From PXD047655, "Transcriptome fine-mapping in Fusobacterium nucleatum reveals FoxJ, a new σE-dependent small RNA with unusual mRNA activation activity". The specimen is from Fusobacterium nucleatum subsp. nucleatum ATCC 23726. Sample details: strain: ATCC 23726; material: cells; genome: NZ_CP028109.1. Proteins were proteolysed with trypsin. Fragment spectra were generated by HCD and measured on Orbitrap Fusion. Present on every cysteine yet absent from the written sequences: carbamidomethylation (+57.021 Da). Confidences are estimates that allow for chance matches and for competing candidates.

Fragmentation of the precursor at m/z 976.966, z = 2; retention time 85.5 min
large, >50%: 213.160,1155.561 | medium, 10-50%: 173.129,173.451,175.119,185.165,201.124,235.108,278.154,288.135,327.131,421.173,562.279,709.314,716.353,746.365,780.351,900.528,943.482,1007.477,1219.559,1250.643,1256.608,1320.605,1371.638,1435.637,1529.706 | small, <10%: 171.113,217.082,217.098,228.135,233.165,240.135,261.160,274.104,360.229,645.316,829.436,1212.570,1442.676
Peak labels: 175.119 is y1 +R | 562.279 is y4 +NCI | 709.314 is y5 +M(ox) | 780.351 is y6 +A | 1007.477 is y8 +NI | 1219.559 is y10 +PD | 1320.605 is y11 +T | 1435.637 is y12 +D | 213.160 is b2 +VL | 360.229 is b3 +F | 645.316 is y5-CH4SO | 716.353 is y6-CH4SO | 829.436 is y7-CH4SO | 943.482 is y8-CH4SO | 1256.608 is y11-CH4SO | 1371.638 is y12-CH4SO | 1442.676 is y13-CH4SO | 1529.706 is y14-CH4SO | 1155.561 is b11-H2O | 185.165 is a2 | 217.082 is internal-DT | 217.098 is internal-FS-H2O | 228.135 is internal-NI | 233.165 is internal-LF-CO | 235.108 is internal-FS | 261.160 is internal-LF | 274.104 is internal-SAD | 327.131 is internal-PDN | 421.173 is internal-FSAD
Potential peptides: {"VLFSADTPDNIAM(ox)NCIR": "99%"}
PTMs: oxidation on M13 | Elemental formula: C82H133N23O28S2 | Calculated mass: 1951.9132 Da | Intensity explained: 84% | Cleavages seen: 10 of 16 | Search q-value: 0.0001 | From protein: DNA polymerase III, beta subunit (dnaN, D5RFT5) | Taxon: Fusobacterium nucleatum | Precursor neutral mass: 1951.917 Da | Residues whose order the peaks leave open: V1-L2, S4-A5, P8-D9, N10-I11, N14-I16